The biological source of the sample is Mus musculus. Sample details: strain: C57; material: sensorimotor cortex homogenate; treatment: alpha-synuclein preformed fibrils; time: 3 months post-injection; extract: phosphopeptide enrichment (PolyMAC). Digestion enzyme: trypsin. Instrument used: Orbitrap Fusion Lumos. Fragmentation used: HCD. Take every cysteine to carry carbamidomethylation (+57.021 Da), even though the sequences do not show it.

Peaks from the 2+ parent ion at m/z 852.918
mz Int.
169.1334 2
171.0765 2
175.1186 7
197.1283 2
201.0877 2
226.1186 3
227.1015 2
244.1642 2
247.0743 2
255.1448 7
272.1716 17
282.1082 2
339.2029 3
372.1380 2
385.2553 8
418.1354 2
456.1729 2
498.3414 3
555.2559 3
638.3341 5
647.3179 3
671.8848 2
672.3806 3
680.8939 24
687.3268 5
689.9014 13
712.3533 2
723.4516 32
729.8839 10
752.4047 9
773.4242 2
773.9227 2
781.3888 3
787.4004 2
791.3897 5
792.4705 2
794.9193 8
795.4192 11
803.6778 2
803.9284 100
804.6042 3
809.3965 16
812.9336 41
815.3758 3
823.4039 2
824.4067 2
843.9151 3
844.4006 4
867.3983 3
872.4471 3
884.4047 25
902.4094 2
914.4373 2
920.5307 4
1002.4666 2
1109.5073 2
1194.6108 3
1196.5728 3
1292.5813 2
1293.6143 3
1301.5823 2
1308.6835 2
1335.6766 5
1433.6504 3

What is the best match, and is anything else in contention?
MDGNLRQS[Phospho]PQLLPR
P(correct): 0.99

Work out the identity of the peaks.
803.9284 prec-H3PO4 2+ | 723.4516 y6 | 884.4047 b8-H3PO4 | 680.8939 y12-H3PO4 2+ | 272.1716 y2 | 729.8839 y12 2+ | 385.2553 y3 | 175.1186 y1 | 255.1448 y2-NH3 | 687.3268 b6 | 1335.6766 b12-H3PO4 | 920.5307 y8-H3PO4 | 844.4006 prec-NH3 2+ | 815.3758 b7 | 226.1186 int PQ | 498.3414 y4 | 1433.6504 b12 | 843.9151 prec-H2O 2+ | 339.2029 int PQL | 872.4471 y7-H2O | 555.2559 b10-H3PO4 2+ | 792.4705 y7-H3PO4 | 247.0743 b2 | 418.1354 b4 | 1109.5073 b10-H3PO4 | 787.4004 y13 2+